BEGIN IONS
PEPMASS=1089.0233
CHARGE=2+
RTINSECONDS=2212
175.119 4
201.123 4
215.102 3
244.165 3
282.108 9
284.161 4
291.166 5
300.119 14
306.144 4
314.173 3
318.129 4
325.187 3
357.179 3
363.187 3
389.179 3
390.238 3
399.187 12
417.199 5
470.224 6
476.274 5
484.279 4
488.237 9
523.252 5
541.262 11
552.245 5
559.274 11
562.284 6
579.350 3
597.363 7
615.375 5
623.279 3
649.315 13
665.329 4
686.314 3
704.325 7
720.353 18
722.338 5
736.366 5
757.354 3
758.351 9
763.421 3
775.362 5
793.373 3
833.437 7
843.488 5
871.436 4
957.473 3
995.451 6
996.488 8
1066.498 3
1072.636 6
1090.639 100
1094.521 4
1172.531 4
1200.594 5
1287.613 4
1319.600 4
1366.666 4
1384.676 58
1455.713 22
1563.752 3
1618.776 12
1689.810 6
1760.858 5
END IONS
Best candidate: DTTVAAYAPSGFYIASGDVSGK - 0.99
Mods: none
Formula: C97H145N23O34
Matched intensity: 54%
Backbone bonds with an ion: 14 of 21
Observed mass: 2176.032 Da
Order not fixed by the main ion series: D1-T3, G11-Y13, G17-D18, S20-K22
Ion assignments:
201.12	internal-TV
215.10	internal-DV
291.17	y3
300.12	b3-H2O
306.14	internal-AAY
318.13	b3
390.24	y4
399.19	b4-H2O
417.20	b4
470.22	b5-H2O
488.24	b5
541.26	b6-H2O
552.25	internal-PSGFY
559.27	b6
562.28	y6
649.32	y7
665.33	internal-PSGFYI
704.33	b7-H2O
720.35	y8
722.34	b7
775.36	b8-H2O
793.37	b8
833.44	y9
1200.59	y12
1287.61	y13
1366.67	y14-H2O
1384.68	y14
1455.71	y15
1618.78	y16
1689.81	y17
1760.86	y18

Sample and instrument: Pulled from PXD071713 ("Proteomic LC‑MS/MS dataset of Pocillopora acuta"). Species: Pocillopora acuta. The sample: material: whole larvae (pool of 10); time: stage 4 settler. Enzymatic digestion was performed using trypsin. Peptides were fragmented with HCD and the spectra were recorded on Q Exactive HF.